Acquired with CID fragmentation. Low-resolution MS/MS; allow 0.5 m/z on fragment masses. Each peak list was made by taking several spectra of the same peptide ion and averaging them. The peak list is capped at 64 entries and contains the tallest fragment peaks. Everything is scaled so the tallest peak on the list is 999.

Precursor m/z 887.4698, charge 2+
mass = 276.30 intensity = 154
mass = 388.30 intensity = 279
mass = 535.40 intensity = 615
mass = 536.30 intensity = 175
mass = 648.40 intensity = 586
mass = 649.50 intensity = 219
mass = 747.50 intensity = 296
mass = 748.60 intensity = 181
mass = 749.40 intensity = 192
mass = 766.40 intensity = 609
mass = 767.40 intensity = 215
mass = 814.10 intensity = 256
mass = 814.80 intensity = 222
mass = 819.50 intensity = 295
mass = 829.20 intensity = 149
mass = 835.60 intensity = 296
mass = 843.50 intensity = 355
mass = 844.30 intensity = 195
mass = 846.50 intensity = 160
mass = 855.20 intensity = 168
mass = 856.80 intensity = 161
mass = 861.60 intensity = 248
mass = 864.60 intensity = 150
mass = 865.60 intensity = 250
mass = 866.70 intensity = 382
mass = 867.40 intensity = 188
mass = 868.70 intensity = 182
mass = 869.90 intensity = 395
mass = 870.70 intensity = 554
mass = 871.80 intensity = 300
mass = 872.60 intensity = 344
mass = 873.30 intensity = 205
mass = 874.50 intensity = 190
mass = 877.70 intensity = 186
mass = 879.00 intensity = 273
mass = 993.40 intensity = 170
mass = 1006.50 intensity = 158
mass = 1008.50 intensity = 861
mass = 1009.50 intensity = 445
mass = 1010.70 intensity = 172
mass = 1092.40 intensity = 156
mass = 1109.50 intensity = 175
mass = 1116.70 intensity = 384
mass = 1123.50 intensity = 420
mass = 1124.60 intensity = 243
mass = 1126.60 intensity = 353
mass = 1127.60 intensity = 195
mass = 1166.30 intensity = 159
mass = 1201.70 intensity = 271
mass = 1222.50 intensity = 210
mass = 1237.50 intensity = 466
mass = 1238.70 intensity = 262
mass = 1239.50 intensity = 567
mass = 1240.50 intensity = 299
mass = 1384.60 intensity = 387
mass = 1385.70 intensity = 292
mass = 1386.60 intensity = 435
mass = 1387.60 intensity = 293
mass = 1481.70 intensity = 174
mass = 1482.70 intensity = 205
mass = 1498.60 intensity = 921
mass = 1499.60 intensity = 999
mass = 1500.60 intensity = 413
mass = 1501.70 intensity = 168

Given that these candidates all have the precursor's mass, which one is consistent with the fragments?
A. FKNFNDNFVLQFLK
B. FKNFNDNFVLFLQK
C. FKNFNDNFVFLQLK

It's B: FKNFNDNFVLFLQK. The b and y ion matches total 14 for A, 17 for B and 14 for C.

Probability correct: 0.99
Assigned peaks:
ion	m/z
y3	388.30
y4	535.40
y5	648.40
y6	747.50
y8	1008.50
y9	1123.50
y10	1237.50
y11	1384.60
y12	1498.60
y13 2+	814.10
b2	276.30
b6	766.40
b9	1126.60
b10	1239.50
b11	1386.60
b12	1499.60
b6-NH3	749.40
b9-NH3	1109.50
b10-NH3	1222.50
b12-NH3	1482.70
b12-H2O or y12-NH3	1481.70
y4 M+1	536.30
y5 M+1	649.50
y6 M+1	748.60
b6 M+1	767.40
y8 M+1	1009.50
y9 M+1	1124.60
b9 M+1	1127.60
y10 M+1	1238.70
b10 M+1	1240.50
y11 M+1	1385.70
b11 M+1	1387.60
b12 M+1	1500.60